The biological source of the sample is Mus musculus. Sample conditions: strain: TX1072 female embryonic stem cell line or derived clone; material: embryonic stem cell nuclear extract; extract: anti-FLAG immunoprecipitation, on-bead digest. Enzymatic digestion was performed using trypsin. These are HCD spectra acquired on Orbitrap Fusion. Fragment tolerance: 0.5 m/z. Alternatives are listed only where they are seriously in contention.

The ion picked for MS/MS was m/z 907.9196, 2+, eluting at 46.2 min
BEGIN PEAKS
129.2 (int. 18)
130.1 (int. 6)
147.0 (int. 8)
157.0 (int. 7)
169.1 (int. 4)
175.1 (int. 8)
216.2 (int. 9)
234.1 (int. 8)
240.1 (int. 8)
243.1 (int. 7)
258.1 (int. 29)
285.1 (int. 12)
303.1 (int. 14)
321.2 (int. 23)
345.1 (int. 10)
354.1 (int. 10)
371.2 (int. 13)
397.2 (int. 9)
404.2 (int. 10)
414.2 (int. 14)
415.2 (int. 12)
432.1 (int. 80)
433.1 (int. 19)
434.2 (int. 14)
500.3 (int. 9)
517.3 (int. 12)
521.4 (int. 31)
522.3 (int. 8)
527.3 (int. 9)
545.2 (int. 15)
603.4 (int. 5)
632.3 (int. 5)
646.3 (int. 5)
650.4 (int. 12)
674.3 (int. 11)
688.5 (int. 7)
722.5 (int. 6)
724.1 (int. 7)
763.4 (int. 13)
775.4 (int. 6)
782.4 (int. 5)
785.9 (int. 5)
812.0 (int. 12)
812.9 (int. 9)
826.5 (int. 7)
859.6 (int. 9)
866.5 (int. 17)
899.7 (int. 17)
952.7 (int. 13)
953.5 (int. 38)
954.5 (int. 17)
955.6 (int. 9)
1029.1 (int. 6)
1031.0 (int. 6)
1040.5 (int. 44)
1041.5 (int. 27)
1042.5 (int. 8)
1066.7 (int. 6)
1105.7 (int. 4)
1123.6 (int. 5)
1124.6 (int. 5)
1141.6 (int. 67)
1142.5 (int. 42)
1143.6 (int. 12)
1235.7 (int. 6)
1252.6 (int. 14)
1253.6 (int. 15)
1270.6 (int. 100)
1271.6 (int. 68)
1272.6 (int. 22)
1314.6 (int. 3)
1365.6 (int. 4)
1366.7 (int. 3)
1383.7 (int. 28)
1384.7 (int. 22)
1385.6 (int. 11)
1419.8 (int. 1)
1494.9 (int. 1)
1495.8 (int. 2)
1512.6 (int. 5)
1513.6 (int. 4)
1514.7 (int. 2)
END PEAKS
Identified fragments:
1270.6: y12
432.1: b4
1271.6: y12 M+1
1141.6: y11
1040.5: y10
1142.5: y11 M+1
953.5: y9
521.4: y5
1383.7: y13
1041.5: y10 M+1
321.2: y3
1384.7: y13 M+1
433.1: b4 M+1
129.2: y1-H2O
866.5: y8
954.5: y9 M+1
545.2: b5
1253.6: y12-NH3
303.1: b3
1252.6: y12-H2O
414.2: b4-H2O
763.4: y7
285.1: b3-H2O
517.3: a5
650.4: y6
812.0: y15-H2O^2
674.3: b6
404.2: a4
216.2: y2-H2O
527.3: b5-H2O
175.1: b2
234.1: y2
522.3: y5 M+1
147.0: a2 or y1
157.0: b2-H2O
775.4: b7
1124.6: y11-NH3
1123.6: y11-H2O
646.3: a6
1512.6: y14
632.3: y6-H2O
1513.6: y14 M+1
1365.6: y13-H2O
1495.8: y14-NH3
Possible identities: {"SSQEIETSSCLESLSSK": "confident"}
PTMs: none; Precursor error: -0.3 ppm; Share of listed intensity explained: 73%; Cleavages seen: 13 of 16; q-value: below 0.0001; Protein's organism: Mus musculus; Observed mass: 1813.825 Da; Stretches of unproven order: S13-L14, S16-K17